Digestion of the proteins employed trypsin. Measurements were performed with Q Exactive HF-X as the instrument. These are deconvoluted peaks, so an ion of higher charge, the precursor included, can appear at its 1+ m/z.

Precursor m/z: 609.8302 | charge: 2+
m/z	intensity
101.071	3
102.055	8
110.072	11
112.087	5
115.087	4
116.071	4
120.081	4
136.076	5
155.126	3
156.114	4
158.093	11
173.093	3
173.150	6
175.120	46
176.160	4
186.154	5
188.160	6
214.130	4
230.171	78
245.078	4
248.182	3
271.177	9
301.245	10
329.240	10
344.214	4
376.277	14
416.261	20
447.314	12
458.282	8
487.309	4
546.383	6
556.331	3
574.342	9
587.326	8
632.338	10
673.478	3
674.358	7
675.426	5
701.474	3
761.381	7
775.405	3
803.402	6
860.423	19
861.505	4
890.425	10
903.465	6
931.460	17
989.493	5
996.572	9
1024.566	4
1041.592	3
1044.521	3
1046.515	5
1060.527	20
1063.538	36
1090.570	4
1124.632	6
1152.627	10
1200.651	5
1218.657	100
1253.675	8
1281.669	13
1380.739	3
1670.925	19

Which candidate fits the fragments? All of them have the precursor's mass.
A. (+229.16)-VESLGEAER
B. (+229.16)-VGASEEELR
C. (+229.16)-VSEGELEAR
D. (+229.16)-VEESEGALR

D, that is, (+229.16)-VEESEGALR. How many b and y ions does each candidate match? 7 for A, 5 for B, 6 for C and 12 for D.

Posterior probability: 99%
Peak annotations: 175.120 y1, 416.261 y4, 632.338 y6, 761.381 y7, 890.425 y8, 329.240 b1, 458.282 b2, 587.326 b3, 674.358 b4, 803.402 b5, 860.423 b6, 931.460 b7, 158.093 y1-NH3, 271.177 y2-NH3, 301.245 a1, 775.405 a5, 903.465 a7, 1218.657 prec, 102.055 imm(E), 112.087 imm(R-NH3), 230.171 intact tag